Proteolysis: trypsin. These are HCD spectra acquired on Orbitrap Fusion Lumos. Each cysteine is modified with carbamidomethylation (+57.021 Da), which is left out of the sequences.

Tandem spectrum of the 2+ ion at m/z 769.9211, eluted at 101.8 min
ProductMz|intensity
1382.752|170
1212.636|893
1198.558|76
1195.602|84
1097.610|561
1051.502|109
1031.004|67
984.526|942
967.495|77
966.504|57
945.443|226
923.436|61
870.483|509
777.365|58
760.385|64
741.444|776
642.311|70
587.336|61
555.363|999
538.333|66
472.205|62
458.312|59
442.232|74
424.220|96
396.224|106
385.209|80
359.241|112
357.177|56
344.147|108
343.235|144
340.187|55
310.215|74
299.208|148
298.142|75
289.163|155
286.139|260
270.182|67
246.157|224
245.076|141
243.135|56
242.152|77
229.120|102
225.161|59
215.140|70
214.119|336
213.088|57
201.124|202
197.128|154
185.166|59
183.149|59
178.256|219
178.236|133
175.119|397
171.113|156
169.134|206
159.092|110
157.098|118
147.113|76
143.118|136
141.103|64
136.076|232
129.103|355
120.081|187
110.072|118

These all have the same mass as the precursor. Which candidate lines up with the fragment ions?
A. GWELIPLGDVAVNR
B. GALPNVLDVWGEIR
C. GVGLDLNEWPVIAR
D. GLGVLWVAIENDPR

It's C: GVGLDLNEWPVIAR. Ion matches (b and y): 2 for A, 2 for B, 14 for C and 3 for D.

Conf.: 0.99
Fragment matches:
ion	m/z
y1	175.119
y2	246.157
y3	359.241
y4	458.312
y5	555.363
y6	741.444
y7	870.483
y8	984.526
y9	1097.610
y10	1212.636
y12	1382.752
b2	157.098
b3	214.119
b5	442.232
y5-NH3	538.333
y8-H2O	966.504
y8-NH3	967.495
y10-NH3	1195.602
b5-H2O	424.220
a2	129.103
internal GL-CO	143.118
internal PV-CO	169.134
internal GL	171.113
internal PV	197.128
internal LD-CO	201.124
internal LD	229.120
internal VGL	270.182
internal GLD	286.139
internal PVI	310.215
internal LNE	357.177
internal VGLD	385.209
internal DLNE	472.205
W immonium	159.092